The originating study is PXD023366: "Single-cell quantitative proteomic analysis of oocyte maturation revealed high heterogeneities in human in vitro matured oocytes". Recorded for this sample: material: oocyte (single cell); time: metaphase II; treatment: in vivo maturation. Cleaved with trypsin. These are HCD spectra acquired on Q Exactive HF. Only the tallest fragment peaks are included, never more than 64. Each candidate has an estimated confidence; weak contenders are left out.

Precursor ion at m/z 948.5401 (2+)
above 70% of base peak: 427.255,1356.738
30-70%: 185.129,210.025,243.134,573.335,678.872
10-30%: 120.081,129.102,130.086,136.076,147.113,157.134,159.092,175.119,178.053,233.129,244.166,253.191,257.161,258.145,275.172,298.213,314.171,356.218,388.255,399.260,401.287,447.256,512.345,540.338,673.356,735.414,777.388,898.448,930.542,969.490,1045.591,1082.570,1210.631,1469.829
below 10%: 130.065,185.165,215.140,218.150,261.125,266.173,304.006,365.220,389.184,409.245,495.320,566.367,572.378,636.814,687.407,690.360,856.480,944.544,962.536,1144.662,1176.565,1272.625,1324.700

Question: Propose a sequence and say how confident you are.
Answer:
1. LALELPDVTKEDLAIQK 0.99

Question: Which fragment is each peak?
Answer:
ion	m/z
y1-H2O+	129.102
y1-NH3+	130.086
y1+	147.113
a2+	157.134
b2+	185.129
int. LE-CO	215.140
int. LE	243.134
y2-H2O+	257.161
y2-NH3+	258.145
y2+	275.172
b3+	298.213
int. ALE	314.171
int. LEL	356.218
y3+	388.255
a4+	399.260
b4-H2O+	409.245
b4+	427.255
a5+	512.345
b5+	540.338
y5+	572.378
y12++	678.872
y6+	687.407
y13++	735.414
y15++	856.480
y8+	944.544
y9+	1045.591
y10+	1144.662
b12+	1324.700
y12+	1356.738
y13+	1469.829

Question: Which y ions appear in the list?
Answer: y1, y2, y3, y5, y6, y8, y9, y10, y12, y13 and y15.

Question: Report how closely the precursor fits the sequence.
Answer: Taking 948.5380 as the calculated m/z, the error equals +2.2 ppm.

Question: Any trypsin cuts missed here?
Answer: Count: 1. Location: after K10.

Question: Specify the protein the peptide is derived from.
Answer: Regulator of microtubule dynamics protein 3 (RMDN3, Q96TC7), residues 443 to 459.